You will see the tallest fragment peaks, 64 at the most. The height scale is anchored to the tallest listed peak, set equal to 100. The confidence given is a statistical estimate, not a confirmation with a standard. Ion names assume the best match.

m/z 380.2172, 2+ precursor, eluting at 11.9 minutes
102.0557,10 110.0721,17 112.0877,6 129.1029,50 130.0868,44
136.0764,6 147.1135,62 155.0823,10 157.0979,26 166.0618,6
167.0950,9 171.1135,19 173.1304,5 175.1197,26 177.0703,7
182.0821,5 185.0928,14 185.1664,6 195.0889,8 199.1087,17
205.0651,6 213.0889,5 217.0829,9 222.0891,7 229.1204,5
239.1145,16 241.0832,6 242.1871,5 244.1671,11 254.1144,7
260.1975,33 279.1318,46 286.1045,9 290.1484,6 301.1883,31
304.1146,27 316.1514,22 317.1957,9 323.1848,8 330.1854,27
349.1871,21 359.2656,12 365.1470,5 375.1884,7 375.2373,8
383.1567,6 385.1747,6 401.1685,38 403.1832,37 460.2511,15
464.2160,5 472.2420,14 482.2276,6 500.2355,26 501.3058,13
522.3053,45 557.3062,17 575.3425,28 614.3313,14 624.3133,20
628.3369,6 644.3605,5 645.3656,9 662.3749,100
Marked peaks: y(1) 147.1135; y(2) 260.1975; y(3) 359.2656; y(5) 575.3425; y(6) 662.3749; b(2) 185.0928; b(4) 401.1685; b(5) 500.2355; y(1)-H2O 129.1029; y(1)-NH3 130.0868; y(2)-H2O 242.1871; y(6)-H2O 644.3605; b(3)-H2O 254.1144; b(4)-H2O 383.1567; b(5)-H2O 482.2276; a(2) 157.0979; a(5) 472.2420; int SSE-H2O 286.1045; int SSE 304.1146; int SEV 316.1514; int SSEV 403.1832; imm E 102.0557
Possible peptides:
  PSSEVIK [80%]

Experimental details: Sample source (organism): Homo sapiens. Conditions of this sample: strain: U-2 OS; material: cells. Digest: trypsin. Acquisition details: instrument Q Exactive HF, fragmentation HCD.